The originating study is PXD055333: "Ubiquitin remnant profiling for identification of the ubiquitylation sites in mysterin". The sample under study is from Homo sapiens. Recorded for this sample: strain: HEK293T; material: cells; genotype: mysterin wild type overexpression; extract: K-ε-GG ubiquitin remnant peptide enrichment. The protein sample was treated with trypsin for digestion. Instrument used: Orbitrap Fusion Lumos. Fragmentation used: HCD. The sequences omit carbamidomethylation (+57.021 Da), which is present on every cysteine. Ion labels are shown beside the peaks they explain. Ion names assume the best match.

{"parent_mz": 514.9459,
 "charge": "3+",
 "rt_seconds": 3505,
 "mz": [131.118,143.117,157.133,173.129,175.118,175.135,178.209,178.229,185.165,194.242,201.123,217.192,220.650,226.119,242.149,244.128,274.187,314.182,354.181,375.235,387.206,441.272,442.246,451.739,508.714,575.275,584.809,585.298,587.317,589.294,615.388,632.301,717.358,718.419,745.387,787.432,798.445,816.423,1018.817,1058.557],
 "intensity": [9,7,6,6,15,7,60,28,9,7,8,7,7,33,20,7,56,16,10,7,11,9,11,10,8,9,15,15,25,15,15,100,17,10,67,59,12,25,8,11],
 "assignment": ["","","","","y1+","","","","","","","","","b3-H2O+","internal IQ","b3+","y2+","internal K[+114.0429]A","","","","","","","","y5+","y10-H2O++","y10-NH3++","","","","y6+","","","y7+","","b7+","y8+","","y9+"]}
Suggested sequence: GSVIQK[+114.0429]ALGGEDVR (prob. 0.99)
Chemical formula: C64H111N21O23
Precursor mass error: -0.2 ppm
Intensity explained: 52%
Cleavages seen: 8 of 13
Protein: Alpha-2-HS-glycoprotein (AHSG, P12763)
Location: 232-245
Observed mass: 1541.816 Da
Stretches of unproven order: G1-V3, I4-Q5, G10-D12